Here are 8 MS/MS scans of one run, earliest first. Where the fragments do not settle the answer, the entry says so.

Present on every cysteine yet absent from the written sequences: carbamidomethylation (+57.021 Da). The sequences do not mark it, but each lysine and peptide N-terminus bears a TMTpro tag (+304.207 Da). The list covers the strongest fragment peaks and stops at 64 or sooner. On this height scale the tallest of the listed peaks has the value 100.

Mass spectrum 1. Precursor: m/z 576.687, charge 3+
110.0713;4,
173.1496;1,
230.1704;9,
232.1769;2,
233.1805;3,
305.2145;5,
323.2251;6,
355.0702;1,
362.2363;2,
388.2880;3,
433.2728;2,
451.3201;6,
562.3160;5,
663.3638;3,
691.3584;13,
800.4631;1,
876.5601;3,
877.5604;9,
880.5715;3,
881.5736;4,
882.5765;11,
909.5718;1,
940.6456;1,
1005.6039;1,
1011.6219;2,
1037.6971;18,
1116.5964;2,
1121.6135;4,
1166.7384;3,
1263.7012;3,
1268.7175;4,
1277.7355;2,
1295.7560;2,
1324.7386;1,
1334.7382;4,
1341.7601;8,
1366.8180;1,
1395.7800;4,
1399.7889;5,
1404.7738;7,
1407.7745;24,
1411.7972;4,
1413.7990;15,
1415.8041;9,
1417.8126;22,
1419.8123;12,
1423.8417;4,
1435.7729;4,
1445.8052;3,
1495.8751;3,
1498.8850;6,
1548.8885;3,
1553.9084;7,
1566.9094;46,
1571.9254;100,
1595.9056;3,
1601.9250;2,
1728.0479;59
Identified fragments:
whole tag 305.2145
b(1) 362.2363
b(2) 433.2728
y(1) 451.3201
b(3) 562.3160
a(4) 663.3638
b(4) 691.3584
y(3) 940.6456
y(4) 1037.6971
y(5) 1166.7384
b(7) 1277.7355
y(7) 1366.8180
parent 1728.0479
Best hit: GAEEPGKK [0.90]
Chemical formula: C58[13C]21H133N13[15N]6O22
Protein: Arf-GAP with GTPase, ANK repeat and PH domain-containing protein 2 (Agap2, Q8CGU4)

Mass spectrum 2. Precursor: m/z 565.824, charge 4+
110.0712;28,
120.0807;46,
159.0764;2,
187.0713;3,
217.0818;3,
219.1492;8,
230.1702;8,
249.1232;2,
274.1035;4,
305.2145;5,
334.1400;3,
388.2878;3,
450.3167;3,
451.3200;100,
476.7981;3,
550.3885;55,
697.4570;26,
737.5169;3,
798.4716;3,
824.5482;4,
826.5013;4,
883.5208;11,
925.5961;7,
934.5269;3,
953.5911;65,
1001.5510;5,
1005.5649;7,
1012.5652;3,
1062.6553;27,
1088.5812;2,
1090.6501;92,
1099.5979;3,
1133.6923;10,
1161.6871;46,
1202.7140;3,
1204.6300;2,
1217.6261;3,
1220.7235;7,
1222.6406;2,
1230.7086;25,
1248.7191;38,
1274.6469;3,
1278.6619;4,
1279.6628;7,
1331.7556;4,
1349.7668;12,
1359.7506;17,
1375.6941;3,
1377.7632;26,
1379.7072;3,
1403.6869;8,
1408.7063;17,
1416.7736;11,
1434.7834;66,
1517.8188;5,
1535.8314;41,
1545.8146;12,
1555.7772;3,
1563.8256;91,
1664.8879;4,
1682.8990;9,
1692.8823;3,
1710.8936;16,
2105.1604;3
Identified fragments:
imm H 110.0712
imm F 120.0807
int. AS 159.0764
int. EG 187.0713
int. SE 217.0818
int. SEG 274.1035
whole tag 305.2145
int. GEF 334.1400
y(1) 451.3200
y(2) 550.3885
y(3) 697.4570
b(1) 737.5169
b(2) 824.5482
y(4) 826.5013
y(5) 883.5208
a(3) 925.5961
b(3) 953.5911
y(6) 1012.5652
a(4) 1062.6553
b(4) 1090.6501
y(7) 1099.5979
a(5) 1133.6923
b(5) 1161.6871
a(6) 1220.7235
b(6)-H2O 1230.7086
b(6) 1248.7191
a(7) 1349.7668
b(7)-H2O 1359.7506
b(7) 1377.7632
b(8)-H2O 1416.7736
b(8) 1434.7834
a(9) 1535.8314
b(9)-H2O 1545.8146
b(9) 1563.8256
a(10) 1682.8990
b(10)-H2O 1692.8823
b(10) 1710.8936
Best hit: KSEHASEGEFVK [0.99]
Chemical formula: C82[13C]21H165N19[15N]6O30
Protein: Basigin (Bsg, P26453)

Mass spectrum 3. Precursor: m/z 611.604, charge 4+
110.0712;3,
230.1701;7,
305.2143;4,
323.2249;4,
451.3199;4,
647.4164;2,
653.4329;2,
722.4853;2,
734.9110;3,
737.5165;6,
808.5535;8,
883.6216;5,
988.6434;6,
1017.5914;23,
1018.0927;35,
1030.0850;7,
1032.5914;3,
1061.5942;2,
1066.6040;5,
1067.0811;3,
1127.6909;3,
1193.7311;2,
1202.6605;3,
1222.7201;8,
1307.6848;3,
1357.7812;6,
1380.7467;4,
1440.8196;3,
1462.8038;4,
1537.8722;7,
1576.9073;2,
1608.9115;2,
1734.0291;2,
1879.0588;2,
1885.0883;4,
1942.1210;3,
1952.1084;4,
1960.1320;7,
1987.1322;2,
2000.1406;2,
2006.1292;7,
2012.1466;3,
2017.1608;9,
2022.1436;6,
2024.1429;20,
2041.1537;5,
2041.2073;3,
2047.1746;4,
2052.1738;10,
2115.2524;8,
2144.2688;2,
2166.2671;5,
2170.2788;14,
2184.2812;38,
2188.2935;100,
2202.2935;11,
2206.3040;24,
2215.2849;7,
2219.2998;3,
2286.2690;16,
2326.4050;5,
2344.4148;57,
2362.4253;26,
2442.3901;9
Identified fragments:
whole tag 305.2143
y(1) 451.3199
b(1) 737.5165
b(2) 808.5535
y(2) 883.6216
b(4)-H3PO4 988.6434
y(4) 1127.6909
y(6) 1357.7812
y(7)-H3PO4 1440.8196
b(8)-H3PO4 1462.8038
y(8)-H3PO4 1537.8722
y(9)-H3PO4 1608.9115
Best hit: KAPT[+79.9663]TEEDKK [0.85]
Chemical formula: C80[13C]28H184N17[15N]8O34P
Protein: Eukaryotic translation initiation factor 3 subunit C (Eif3c, B5DFC8)

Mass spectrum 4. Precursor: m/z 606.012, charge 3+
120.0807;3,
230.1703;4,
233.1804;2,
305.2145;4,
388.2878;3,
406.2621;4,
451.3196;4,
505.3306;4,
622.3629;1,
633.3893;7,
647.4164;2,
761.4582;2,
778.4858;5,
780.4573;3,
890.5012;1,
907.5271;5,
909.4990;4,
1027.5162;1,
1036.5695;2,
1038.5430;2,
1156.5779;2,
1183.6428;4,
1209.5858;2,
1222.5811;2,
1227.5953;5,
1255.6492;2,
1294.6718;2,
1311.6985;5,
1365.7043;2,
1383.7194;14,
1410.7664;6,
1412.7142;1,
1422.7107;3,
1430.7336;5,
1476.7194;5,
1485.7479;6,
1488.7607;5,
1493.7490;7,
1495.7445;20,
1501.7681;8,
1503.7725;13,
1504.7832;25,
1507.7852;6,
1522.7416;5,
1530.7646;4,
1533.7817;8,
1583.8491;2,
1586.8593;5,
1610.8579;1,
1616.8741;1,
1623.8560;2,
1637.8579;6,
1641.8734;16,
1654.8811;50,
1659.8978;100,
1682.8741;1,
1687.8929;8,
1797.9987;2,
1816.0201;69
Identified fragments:
imm F 120.0807
whole tag 305.2145
b(1) 406.2621
y(1) 451.3196
b(2) 505.3306
b(3) 633.3893
y(3)-NH3 647.4164
y(4)-NH3 761.4582
y(4) 778.4858
b(4) 780.4573
y(5)-NH3 890.5012
y(5) 907.5271
b(5) 909.4990
y(6) 1036.5695
b(6) 1038.5430
y(7) 1183.6428
y(8)-NH3 1294.6718
y(8) 1311.6985
b(9) 1365.7043
y(9) 1410.7664
parent 1816.0201
Best hit: TVQFEENGRK [0.90]
Chemical formula: C67[13C]14H132N18[15N]4O24
Protein: T-complex protein 1 subunit gamma (Cct3, Q6P502)

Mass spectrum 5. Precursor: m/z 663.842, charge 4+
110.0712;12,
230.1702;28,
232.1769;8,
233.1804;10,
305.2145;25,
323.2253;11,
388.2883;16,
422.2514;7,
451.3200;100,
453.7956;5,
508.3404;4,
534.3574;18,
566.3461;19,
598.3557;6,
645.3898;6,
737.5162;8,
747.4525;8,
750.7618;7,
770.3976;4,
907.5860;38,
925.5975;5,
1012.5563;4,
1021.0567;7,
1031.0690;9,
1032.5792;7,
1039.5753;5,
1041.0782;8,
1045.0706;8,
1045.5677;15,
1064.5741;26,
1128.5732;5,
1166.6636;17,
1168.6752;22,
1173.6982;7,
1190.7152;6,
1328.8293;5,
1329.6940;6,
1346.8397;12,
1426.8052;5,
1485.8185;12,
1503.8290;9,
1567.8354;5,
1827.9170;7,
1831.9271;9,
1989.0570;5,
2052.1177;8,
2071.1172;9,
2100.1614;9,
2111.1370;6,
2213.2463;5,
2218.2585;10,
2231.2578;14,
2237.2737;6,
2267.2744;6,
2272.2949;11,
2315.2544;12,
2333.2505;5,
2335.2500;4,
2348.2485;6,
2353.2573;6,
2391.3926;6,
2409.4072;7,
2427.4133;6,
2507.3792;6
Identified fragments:
whole tag 305.2145
y(1) 451.3200
y(2)-CH4SO 534.3574
y(2) 598.3557
b(1) 737.5162
b(3)-H2O 907.5860
b(3) 925.5975
b(7)-H3PO4 1346.8397
b(7)-H2O 1426.8052
Best hit: KSTPVRS[+79.9663]PGGS[+79.9663]TMM[+15.9949]K [0.45]; KSTPVRS[+79.9663]PGGST[+79.9663]MM[+15.9949]K [0.15]; KST[+79.9663]PVRS[+79.9663]PGGSTMM[+15.9949]K [0.15]

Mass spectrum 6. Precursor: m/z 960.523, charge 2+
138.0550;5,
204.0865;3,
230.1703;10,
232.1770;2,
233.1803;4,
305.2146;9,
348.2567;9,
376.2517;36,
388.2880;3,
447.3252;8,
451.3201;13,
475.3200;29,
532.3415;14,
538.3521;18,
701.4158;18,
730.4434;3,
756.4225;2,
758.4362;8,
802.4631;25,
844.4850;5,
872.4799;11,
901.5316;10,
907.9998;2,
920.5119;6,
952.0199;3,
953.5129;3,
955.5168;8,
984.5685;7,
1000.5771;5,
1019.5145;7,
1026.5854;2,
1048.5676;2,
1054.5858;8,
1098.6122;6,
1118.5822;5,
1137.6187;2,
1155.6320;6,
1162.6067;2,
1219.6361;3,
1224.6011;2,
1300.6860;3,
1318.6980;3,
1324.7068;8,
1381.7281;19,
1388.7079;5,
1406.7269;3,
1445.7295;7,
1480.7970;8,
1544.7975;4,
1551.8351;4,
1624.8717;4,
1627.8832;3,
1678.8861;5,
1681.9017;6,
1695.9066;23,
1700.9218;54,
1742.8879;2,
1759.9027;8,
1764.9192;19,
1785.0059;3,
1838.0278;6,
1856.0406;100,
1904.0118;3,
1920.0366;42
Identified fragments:
whole tag 305.2146
a(1) 348.2567
b(1) 376.2517
a(2) 447.3252
y(1) 451.3201
b(2) 475.3200
b(3) 532.3415
y(2) 538.3521
y(3) 701.4158
a(5) 730.4434
b(5) 758.4362
y(4) 802.4631
a(6) 844.4850
b(6) 872.4799
y(5) 901.5316
b(7)-CH4SO 955.5168
y(6)-CH4SO 984.5685
b(7) 1019.5145
y(6) 1048.5676
b(8)-CH4SO 1054.5858
y(7)-CH4SO 1098.6122
b(8) 1118.5822
b(9)-CH4SO 1155.6320
y(7) 1162.6067
b(9) 1219.6361
b(10)-CH4SO 1318.6980
y(9)-CH4SO 1324.7068
y(10)-CH4SO 1381.7281
y(9) 1388.7079
y(10) 1445.7295
y(11)-CH4SO 1480.7970
y(11) 1544.7975
parent 1920.0366
Best hit: AVGPENM[+15.9949]VTYSK [0.99]
Chemical formula: C72[13C]14H140N16[15N]4O26S
Protein: OX-2 membrane glycoprotein (Cd200, P04218)

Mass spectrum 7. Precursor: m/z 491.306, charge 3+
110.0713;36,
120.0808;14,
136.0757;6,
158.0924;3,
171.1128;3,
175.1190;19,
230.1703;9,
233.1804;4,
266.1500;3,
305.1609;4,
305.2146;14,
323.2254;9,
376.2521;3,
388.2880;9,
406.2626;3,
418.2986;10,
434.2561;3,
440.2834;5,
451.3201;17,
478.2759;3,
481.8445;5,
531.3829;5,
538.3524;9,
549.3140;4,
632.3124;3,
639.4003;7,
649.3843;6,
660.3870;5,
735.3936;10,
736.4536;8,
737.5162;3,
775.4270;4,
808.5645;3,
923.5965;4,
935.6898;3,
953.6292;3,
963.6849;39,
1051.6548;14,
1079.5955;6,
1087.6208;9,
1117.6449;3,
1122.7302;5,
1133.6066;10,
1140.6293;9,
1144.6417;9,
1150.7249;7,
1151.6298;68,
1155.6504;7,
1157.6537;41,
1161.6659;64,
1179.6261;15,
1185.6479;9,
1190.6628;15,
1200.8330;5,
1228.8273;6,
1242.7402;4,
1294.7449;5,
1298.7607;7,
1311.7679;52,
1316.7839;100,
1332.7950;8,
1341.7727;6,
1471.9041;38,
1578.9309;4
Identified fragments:
imm F 120.0808
y(1)-NH3 158.0924
y(1) 175.1190
y(2)-NH3 305.1609
whole tag 305.2146
y(4) 478.2759
y(5) 549.3140
y(6) 735.3936
parent++ 736.4536
b(1) 737.5162
b(2) 923.5965
b(4) 1051.6548
a(5) 1122.7302
b(5) 1150.7249
parent 1471.9041
Best hit: KWAGVFR [0.90]
Chemical formula: C58[13C]14H112N14[15N]4O14
Protein: Exocyst complex component (Exoc6b, A0ABK0M2U2)

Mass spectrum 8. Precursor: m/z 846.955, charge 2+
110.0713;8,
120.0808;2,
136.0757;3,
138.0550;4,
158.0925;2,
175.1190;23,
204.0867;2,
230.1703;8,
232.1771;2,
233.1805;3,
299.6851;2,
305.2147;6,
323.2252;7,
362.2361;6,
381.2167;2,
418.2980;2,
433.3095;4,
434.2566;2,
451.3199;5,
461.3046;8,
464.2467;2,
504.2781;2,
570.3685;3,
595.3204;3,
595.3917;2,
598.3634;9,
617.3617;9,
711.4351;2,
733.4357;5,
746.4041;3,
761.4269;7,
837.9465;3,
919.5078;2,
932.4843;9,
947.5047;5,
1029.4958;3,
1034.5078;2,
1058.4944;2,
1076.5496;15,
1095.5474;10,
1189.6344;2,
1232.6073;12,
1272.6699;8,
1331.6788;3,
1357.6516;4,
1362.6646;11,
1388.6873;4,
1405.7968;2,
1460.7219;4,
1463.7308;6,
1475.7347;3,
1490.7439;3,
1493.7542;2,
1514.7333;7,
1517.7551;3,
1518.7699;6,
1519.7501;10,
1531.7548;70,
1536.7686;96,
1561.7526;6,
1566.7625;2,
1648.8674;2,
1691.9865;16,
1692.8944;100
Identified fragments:
imm H 110.0713
imm Y 136.0757
y(1)-NH3 158.0925
y(1) 175.1190
whole tag 305.2147
b(1) 362.2361
a(2) 433.3095
b(2) 461.3046
y(4) 504.2781
a(3) 570.3685
b(7)++ 595.3204
b(3) 598.3634
y(5) 617.3617
a(4) 733.4357
y(6) 746.4041
b(4) 761.4269
parent-H2O++ 837.9465
a(5) 919.5078
y(7) 932.4843
b(5) 947.5047
b(6) 1076.5496
y(8) 1095.5474
b(7) 1189.6344
y(9) 1232.6073
b(8)-H2O 1272.6699
y(10) 1331.6788
parent 1692.8944
Best hit: GVHYWELTIDR [0.99]
Chemical formula: C72[13C]7H118N18[15N]2O21
Protein: E3 ubiquitin-protein ligase TRIM9 (Trim9, Q91ZY8)

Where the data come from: Sample organism: Rattus norvegicus. Experimental condition: material: hippocampus; time: young adult (8 weeks old at start); tmt mix: ethanol gavage and water gavage rats; fraction: 2. Protease: trypsin. Instrument = Q Exactive HF.